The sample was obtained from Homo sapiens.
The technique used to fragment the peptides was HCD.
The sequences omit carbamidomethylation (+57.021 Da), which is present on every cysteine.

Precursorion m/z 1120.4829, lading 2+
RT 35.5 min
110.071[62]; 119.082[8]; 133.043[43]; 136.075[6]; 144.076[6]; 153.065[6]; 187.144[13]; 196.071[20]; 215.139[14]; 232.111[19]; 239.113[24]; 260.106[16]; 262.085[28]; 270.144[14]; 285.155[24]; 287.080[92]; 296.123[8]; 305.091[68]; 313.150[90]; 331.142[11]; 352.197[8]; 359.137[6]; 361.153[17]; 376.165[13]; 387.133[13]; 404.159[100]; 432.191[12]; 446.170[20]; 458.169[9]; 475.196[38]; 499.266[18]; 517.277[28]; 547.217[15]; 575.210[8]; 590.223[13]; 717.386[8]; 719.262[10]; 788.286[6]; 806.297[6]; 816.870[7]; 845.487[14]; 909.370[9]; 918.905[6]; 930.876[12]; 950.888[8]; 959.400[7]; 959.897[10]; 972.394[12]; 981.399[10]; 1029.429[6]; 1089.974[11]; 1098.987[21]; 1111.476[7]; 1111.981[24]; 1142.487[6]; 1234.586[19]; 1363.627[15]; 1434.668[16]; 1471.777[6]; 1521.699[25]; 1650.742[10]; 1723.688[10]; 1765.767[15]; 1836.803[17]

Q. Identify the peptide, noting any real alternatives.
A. [+43.0058]-TCVADESAENCDKSLHTLF
Conf.: 0.99

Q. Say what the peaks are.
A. 110.071 (Imm-H), 133.043 (Imm-C(cam)), 187.144 (int(TL-CO)), 215.139 (int(TL)), 232.111 (int(CV-CO)), 239.113 (int(HT)), 260.106 (int(CV)), 287.080 (b2-H2O), 305.091 (b2), 331.142 (int(CVA)), 352.197 (int(LHT)), 376.165 (a3), 404.159 (b3), 446.170 (int(CVAD)), 475.196 (b4), 499.266 (y4-H2O), 517.277 (y4), 590.223 (b5), 717.386 (y6), 719.262 (b6), 788.286 (b7-H2O), 806.297 (b7), 816.870 (y14-H2O(2+)), 845.487 (y7), 918.905 (y16(2+)), 930.876 (b16(2+)), 972.394 (b17-H2O(2+)), 981.399 (b17(2+)), 1029.429 (b18-NH3(2+)), 1111.476 (parent-H2O(2+)), 1234.586 (y10), 1363.627 (y11), 1434.668 (y12), 1521.699 (y13), 1650.742 (y14), 1723.688 (b15), 1765.767 (y15), 1836.803 (y16)

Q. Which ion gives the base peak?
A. You are looking at b3 at m/z 404.159, which corresponds to the first 3 residues (TCV), charge 1+.